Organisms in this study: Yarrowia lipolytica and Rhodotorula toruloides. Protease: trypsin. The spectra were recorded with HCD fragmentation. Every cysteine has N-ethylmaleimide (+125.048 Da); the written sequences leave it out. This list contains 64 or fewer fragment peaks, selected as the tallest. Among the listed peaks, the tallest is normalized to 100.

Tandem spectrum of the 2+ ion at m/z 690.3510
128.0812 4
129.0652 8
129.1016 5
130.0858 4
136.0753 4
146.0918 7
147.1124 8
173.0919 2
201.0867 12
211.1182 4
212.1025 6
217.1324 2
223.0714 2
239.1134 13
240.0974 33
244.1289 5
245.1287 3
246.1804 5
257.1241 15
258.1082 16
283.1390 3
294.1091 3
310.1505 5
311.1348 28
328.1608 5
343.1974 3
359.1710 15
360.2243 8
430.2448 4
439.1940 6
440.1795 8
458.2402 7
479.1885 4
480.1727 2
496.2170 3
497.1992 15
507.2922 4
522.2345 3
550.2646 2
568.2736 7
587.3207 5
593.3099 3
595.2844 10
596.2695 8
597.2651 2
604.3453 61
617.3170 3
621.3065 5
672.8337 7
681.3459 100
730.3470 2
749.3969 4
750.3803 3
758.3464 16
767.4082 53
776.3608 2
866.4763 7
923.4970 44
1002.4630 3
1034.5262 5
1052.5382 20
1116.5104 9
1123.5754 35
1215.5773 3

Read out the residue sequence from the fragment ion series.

Precursor: m/z 690.3510; charge: 2+; neutral mass: 1378.687 Da.

In the y series, reading runs from the C-terminus and begins at water plus a proton (19.018):
y1 147.1124: +128.0946 = K
y2 246.1804: +99.0680 = V
y3 360.2243: +114.0439 = N
y4 507.2922: +147.0679 = F
y5 604.3453: +97.0531 = P
y6 767.4082: +163.0629 = Y
y7 866.4763: +99.0681 = V
y8 923.4970: +57.0207 = G
y9 1052.5382: +129.0412 = E
y10 1123.5754: +71.0372 = A
Remainder from the last y ion to MH+: 256.12 = tentatively Q + Q

Start at 1.007 (a proton) and follow the b series from the N-terminus:
b2 257.1241: +256.1168 = tentatively Q + Q
b3 328.1608: +71.0367 = A
b 776.3608: +448.2000 = a stretch that the mass alone does not identify

Result: <gap 256.1168>AEGVYPFNVK, incomplete where a mass is shown.

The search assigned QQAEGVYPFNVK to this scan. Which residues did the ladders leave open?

QQ accounts for the 256.1168 gap (calc. 256.117).
The whole peptide comes to 1378.688 Da, against 1378.687 measured.

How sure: secure, 99%
Fragment ions: 681.3459 -> p-H2O²⁺ | 604.3453 -> y5 | 767.4082 -> y6 | 923.4970 -> y8 | 1123.5754 -> y10 | 240.0974 -> b2-NH3 | 311.1348 -> b3-NH3 | 1052.5382 -> y9 | 758.3464 -> b7-H2O | 258.1082 -> internal AEG | 359.1710 -> internal PFN | 497.1992 -> b5-NH3 | 257.1241 -> b2 | 239.1134 -> b2-H2O | 201.0867 -> internal AE | 595.2844 -> b6-H2O | 1116.5104 -> b10-H2O | 596.2695 -> b6-NH3 | 440.1795 -> b4-NH3 | 360.2243 -> y3 | 147.1124 -> y1 | 866.4763 -> y7 | 458.2402 -> internal PFNV | 439.1940 -> b4-H2O | 310.1505 -> b3-H2O | 587.3207 -> y5-NH3 | 1034.5262 -> y9-H2O | 246.1804 -> y2 | 129.1016 -> y1-H2O | 328.1608 -> b3 | 507.2922 -> y4 | 136.0753 -> Imm-Y | 130.0858 -> y1-NH3 | 1002.4630 -> b9-H2O | 522.2345 -> internal YPFN | 343.1974 -> y3-NH3 | 750.3803 -> y6-NH3 | 617.3170 -> y11-H2O²⁺ | 245.1287 -> internal PF | 1215.5773 -> b11-H2O | 496.2170 -> b5-H2O | 217.1324 -> internal PF-CO | 173.0919 -> internal AE-CO | 776.3608 -> b7